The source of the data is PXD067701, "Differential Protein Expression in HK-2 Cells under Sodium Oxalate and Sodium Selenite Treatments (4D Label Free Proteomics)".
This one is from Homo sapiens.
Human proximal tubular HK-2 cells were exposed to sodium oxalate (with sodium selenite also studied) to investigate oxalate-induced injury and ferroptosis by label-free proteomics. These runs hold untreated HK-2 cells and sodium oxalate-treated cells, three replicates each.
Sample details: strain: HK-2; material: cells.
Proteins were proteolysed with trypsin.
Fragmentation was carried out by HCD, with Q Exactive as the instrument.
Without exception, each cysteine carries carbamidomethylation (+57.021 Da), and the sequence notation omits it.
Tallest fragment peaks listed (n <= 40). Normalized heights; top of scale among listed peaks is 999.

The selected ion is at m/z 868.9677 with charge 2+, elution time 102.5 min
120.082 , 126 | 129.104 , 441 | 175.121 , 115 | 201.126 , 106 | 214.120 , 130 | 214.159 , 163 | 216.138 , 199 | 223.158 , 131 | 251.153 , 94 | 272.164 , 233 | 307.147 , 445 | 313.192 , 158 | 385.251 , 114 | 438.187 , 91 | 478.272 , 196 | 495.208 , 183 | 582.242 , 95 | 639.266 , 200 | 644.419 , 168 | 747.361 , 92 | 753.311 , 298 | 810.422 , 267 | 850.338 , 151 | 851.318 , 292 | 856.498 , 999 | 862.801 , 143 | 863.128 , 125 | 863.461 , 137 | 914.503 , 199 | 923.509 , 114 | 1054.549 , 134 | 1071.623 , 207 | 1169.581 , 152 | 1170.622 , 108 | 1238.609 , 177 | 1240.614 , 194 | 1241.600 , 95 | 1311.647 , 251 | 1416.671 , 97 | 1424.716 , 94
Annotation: 175.121 -> y1; 214.120 -> b3; 272.164 -> int. SLA; 313.192 -> b4; 810.422 -> y8; 923.509 -> y9; 1054.549 -> y10; 1169.581 -> y11; 1240.614 -> y12; 1311.647 -> y13; 1424.716 -> y14
Peptide: GGVVIAADMLGSYGSLAR (prob. 99%)
Precursor error: +16.2 ppm | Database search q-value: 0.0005 | Protein match: Proteasome subunit beta type-4 (PSMB4, P28070) | Position in protein: 63-80 | Species: Homo sapiens | Measured neutral mass: 1735.921 Da | Termini: one end was not made by the enzyme